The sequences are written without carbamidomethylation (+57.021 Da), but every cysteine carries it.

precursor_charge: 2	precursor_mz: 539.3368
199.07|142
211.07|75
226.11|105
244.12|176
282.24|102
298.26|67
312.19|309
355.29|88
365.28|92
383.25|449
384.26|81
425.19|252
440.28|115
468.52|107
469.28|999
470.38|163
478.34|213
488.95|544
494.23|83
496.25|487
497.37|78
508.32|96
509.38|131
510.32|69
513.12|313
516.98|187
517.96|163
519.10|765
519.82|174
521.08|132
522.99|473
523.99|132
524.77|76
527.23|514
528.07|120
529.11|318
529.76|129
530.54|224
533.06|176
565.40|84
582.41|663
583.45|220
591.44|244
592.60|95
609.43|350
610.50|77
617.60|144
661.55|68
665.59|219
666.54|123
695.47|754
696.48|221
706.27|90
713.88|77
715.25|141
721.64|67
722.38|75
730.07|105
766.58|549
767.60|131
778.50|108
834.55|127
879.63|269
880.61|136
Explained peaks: y2 +PK 244.12 | y4 +PQ 469.28 | y5 +L 582.41 | y6 +L 695.47 | y7 +A 766.58 | y8 +L 879.63 | y8^2 440.28 | y9^2 +P 488.95 | b2 +TP 199.07 | b3 +L 312.19 | b4 +A 383.25 | b5 +L 496.25 | b6 +L 609.43 | b8 +PQ 834.55 | y5-NH3 565.40 | b4-H2O 365.28 | b5-H2O 478.34 | b6-H2O 591.44 | a4 355.29 | precursor-H2O^2 530.54 | b4 13C 384.26 | y4 13C 470.38 | b5 13C 497.37 | y5 13C 583.45 | b6-H2O 13C 592.60 | b6 13C 610.50 | y6 13C 696.48 | y7 13C 767.60 | y8 13C 880.61
Best candidate: TPLALLPQPK, 0.99
Error: -0.3 ppm
Intensity explained: 57%
Bonds covered: 7 of 9
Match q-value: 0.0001
Protein: ATP-dependent RNA helicase (Tb04.1H19.1490, D6XFK8)
Location: 67-76

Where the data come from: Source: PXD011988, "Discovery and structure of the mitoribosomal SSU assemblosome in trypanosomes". The sample was obtained from Trypanosoma brucei brucei TREU927. Sample conditions: strain: TREU927; material: affinity-purified mitoribosomal small subunit assembly intermediate. Cleavage enzyme: trypsin. Which instrument? LTQ Orbitrap Elite. Low-resolution MS/MS; allow 0.5 m/z on fragment masses.